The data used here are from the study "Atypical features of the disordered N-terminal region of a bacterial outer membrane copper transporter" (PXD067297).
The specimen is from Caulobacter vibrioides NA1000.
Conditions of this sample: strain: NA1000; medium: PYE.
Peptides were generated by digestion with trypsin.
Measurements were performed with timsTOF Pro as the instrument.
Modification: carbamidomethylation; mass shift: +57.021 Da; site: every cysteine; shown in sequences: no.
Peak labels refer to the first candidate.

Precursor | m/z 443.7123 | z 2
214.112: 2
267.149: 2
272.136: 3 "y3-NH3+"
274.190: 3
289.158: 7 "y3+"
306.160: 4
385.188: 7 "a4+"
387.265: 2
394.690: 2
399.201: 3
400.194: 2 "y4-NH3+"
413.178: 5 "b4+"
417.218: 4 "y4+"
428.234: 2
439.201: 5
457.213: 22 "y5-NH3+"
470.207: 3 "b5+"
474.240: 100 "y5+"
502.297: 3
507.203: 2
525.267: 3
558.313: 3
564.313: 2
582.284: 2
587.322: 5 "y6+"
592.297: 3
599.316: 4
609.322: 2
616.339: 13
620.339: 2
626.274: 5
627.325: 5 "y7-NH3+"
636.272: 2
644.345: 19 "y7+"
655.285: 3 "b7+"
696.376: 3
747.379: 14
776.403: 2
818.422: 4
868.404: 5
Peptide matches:
1. [Gln->pyro-Glu]-QMGLGQGGR (prob. 0.99)
PTMs: cyclisation to pyroglutamate on the N-terminus; Calculated monoisotopic mass: 885.4127 Da; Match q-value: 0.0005; Protein's organism: Caulobacter vibrioides; Measured neutral mass: 885.410 Da